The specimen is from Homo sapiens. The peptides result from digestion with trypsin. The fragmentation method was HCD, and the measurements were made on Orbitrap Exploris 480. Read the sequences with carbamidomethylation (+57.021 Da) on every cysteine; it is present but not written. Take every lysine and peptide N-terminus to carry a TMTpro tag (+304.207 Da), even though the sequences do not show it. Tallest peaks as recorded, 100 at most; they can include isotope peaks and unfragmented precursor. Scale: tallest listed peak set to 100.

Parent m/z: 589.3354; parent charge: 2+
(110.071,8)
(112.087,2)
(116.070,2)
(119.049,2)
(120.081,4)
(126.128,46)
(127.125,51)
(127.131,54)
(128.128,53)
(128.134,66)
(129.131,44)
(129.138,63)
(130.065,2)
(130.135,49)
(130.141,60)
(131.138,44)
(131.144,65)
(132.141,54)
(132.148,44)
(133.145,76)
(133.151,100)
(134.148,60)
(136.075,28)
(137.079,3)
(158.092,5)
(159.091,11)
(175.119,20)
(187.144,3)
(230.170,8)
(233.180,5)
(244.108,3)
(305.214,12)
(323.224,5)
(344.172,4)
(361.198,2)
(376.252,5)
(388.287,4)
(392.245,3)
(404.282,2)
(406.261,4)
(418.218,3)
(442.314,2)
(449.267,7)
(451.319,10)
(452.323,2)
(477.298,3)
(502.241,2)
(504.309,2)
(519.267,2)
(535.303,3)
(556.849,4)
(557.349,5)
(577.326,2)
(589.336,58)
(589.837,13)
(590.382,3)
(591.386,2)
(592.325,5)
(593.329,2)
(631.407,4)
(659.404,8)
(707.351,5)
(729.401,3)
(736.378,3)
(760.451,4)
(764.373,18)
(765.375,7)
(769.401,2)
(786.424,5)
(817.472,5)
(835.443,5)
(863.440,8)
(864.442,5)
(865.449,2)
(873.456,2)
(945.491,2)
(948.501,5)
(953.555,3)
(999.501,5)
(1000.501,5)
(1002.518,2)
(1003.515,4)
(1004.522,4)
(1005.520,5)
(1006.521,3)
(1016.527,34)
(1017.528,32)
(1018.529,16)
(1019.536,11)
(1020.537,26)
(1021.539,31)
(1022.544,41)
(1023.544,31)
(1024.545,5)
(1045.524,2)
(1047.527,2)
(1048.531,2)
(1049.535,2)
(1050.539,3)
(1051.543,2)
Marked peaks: 175.119 y1 +R, 361.198 y2 +W, 418.218 y3 +G, 519.267 y4 +T, 729.401 y6 +PL, 786.424 y7 +G, 392.245 b1 +S, 449.267 b2 +G, 659.404 b4 +PL, 760.451 b5 +T, 817.472 b6 +G, 158.092 y1-NH3, 344.172 y2-NH3, 502.241 y4-NH3, 769.401 y7-NH3, 631.407 a4, 589.336 prec++, 112.087 immonium R-NH3, 159.091 immonium W, 305.214 tag ion, 126.128 reporter, 127.125 reporter, 127.131 reporter, 128.128 reporter, 128.134 reporter, 129.131 reporter, 129.138 reporter, 130.135 reporter, 130.141 reporter, 131.138 reporter, 131.144 reporter, 132.141 reporter, 132.148 reporter, 133.145 reporter, 133.151 reporter, 134.148 reporter, 589.837 prec++ M+1
Candidates: {"SGPLTGWR": "firm, 99%"}
Chemical formula: C47[13C]7H85N13[15N]2O14 | Monoisotopic mass: 1176.6576 Da | Error: -1.1 ppm | Cleavages seen: 6 of 7 | From protein: Vesicular integral-membrane protein VIP36 (LMAN2, Q12907) | Position in protein: 315-322 | Observed mass: 1176.656 Da